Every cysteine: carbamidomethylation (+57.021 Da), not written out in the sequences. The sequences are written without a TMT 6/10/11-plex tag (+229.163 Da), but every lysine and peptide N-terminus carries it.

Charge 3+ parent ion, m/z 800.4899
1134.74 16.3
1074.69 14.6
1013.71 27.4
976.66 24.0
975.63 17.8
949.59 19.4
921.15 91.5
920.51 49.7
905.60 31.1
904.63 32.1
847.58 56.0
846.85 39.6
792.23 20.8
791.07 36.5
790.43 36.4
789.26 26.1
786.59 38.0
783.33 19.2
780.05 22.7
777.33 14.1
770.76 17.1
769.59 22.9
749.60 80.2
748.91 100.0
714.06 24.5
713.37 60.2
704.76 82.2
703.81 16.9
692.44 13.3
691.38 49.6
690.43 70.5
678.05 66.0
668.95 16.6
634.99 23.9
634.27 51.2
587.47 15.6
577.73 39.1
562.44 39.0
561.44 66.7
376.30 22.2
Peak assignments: y1 +K = 376.30, y3 +GQ = 561.44, y4 +E = 690.43, y6 +TI = 904.63, y7 +A = 975.63, b1 +K = 587.47, b6++ = 577.73, b7++ +L = 634.27, b9++ +SA = 713.37, b10++ +A = 748.91, b13++ +TIE = 920.51, a3 = 769.59
Top hit: KPIVEQLSAATIEGQK
How sure: probable, 95%
Chemical formula: C99[13C]12H190N23[15N]3O31 | Matched intensity: 36% | Bond coverage: 8 of 15 | Source protein: DNA-binding protein RFX7 (RFX7, Q2KHR2) | Stretches of unproven order: P2-Q6, S8-A9, T11-I12, G14-Q15

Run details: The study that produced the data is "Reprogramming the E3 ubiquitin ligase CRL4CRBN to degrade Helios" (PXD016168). Organism: Homo sapiens. Enzyme used for proteolysis: trypsin. Measured on Orbitrap Fusion Lumos (CID). Fragments were measured at unit resolution, so match them within 0.5 m/z.